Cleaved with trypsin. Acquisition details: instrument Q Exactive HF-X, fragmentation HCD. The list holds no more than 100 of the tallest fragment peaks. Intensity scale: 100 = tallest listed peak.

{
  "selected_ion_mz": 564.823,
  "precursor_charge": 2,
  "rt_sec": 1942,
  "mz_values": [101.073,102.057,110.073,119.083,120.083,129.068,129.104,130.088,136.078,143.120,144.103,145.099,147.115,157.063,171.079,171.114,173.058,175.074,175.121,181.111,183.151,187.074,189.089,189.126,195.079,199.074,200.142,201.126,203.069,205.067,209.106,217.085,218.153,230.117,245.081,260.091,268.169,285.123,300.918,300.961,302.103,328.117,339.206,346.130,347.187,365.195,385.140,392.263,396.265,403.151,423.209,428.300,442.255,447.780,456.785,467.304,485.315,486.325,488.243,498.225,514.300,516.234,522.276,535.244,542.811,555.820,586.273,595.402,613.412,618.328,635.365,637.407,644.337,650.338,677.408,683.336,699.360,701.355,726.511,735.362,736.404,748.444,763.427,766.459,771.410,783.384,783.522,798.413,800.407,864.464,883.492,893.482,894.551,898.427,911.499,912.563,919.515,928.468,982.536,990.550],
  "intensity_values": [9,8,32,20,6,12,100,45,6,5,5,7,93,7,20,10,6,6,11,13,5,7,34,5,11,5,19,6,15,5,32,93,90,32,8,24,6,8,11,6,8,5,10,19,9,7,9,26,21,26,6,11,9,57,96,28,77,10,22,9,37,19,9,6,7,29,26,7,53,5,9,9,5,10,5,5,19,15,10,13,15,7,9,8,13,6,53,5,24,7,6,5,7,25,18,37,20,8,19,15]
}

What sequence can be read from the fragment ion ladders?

The neutral mass of the precursor (m/z 564.823, 2+) is 1127.631 Da.

In the y series, reading runs from the C-terminus and begins at water plus a proton (19.018):
y1 147.115: +128.097 = K
y2 218.153: +71.038 = A
y 485.315: +267.162 = a gap of unknown composition
y 613.412: +128.097 = K
y 783.522: +170.110 = a gap that could be A + V, or G + L/I
y 912.563: +129.041 = E
The gap from the last y ion to the whole peptide (MH+) is 216.08, which corresponds to a gap that could be C + L/I, or D + T, or E + S

Starting from a proton (1.007), the b series reads from the N-terminus:
b2 217.085: +216.078 = a gap that could be C + L/I, or D + T, or E + S
b3 346.130: +129.045 = E
b4 403.151: +57.021 = G
b5 516.234: +113.083 = L/I
b6 644.337: +128.103 = K
b7 701.355: +57.018 = G
b8 798.413: +97.058 = P
b9 911.499: +113.086 = L/I
b10 982.536: +71.037 = A
The last b ion falls 128.09 short of MH+ minus water, which corresponds to K

Partial sequence: [216.078]EGLKGPLAK. Any L could be I.

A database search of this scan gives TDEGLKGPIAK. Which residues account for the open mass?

216.078 = TD (calculated 216.075)
Its calculated mass is 1127.619 Da, and the precursor gives 1127.631.

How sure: 0.99
Ions assigned: 102.057 (E immonium) | 129.104 (y1-H2O) | 130.088 (y1-NH3) | 143.120 (internal GL-CO) | 147.115 (y1) | 171.114 (internal GL) | 187.074 (internal EG) | 189.089 (a2) | 199.074 (b2-H2O) | 200.142 (y2-H2O) | 201.126 (y2-NH3) | 217.085 (b2) | 218.153 (y2) | 245.081 (internal DE) | 268.169 (internal GPI) | 302.103 (internal DEG) | 328.117 (b3-H2O) | 339.206 (internal GPIA) | 346.130 (b3) | 385.140 (b4-H2O) | 392.263 (y8^2+) | 396.265 (internal LKGP) | 403.151 (b4) | 447.780 (y9-H2O^2+) | 456.785 (y9^2+) | 485.315 (y5) | 488.243 (a5) | 498.225 (b5-H2O) | 514.300 (y10^2+) | 516.234 (b5) | 555.820 (precursor-H2O^2+) | 613.412 (y6) | 644.337 (b6) | 701.355 (b7) | 783.522 (y8) | 798.413 (b8) | 893.482 (b9-H2O) | 894.551 (y9-H2O) | 911.499 (b9) | 912.563 (y9) | 982.536 (b10)